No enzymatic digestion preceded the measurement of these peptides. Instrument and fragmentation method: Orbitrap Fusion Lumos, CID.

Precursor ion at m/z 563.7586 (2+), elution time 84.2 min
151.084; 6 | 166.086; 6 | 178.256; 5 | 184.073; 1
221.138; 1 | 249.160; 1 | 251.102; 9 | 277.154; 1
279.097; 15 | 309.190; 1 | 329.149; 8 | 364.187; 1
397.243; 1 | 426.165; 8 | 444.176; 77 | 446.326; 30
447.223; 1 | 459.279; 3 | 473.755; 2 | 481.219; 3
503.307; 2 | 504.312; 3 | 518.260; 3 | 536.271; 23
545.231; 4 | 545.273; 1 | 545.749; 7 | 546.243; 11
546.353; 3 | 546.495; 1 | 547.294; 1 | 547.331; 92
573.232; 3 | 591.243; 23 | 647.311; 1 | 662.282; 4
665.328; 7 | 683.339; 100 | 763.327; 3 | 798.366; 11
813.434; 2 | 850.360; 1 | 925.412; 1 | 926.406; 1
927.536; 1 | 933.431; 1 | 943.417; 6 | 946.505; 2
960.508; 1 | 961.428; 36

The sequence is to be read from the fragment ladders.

Converting the precursor at m/z 563.7586 (2+) to neutral mass gives 1125.503 Da.

Stepping through the y ions from the C-terminus, beginning from water plus a proton (19.018):
y1 166.086: +147.068 = F
y2 329.149: +163.063 = Y
y3 444.176: +115.027 = D
y4 591.243: +147.067 = F
y5 662.282: +71.039 = A
y6 763.327: +101.045 = T
y7 850.360: +87.033 = S
Beyond the last y ion, up to the whole peptide (MH+): 276.15 = tentatively L/I + Y, order unknown

Starting from a proton (1.007), the b series reads from the N-terminus:
b2 277.154: +276.147 = tentatively L/I + Y, order unknown
b3 364.187: +87.033 = S
b5 536.271: +172.084 = tentatively A + T, order unknown
b6 683.339: +147.068 = F
b7 798.366: +115.027 = D
b8 961.428: +163.062 = Y
Step from the last b ion to MH+ less water: 147.07 = F

Result: [276.147]STAFDYF, incomplete where a mass is shown.

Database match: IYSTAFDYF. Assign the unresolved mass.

IY accounts for the 276.147 gap (calc. 276.147).
The peptide's calculated mass is 1125.502 Da.

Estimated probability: 0.99
What each peak is:
166.086 → y_1
329.149 → y_2
444.176 → y_3
591.243 → y_4
662.282 → y_5
763.327 → y_6
850.360 → y_7
277.154 → b_2
364.187 → b_3
536.271 → b_5
683.339 → b_6
798.366 → b_7
961.428 → b_8
426.165 → y_3-H2O
573.232 → y_4-H2O
447.223 → b_4-H2O
518.260 → b_5-H2O
665.328 → b_6-H2O
943.417 → b_8-H2O
249.160 → a_2
933.431 → a_8
251.102 → int YS
279.097 → int DY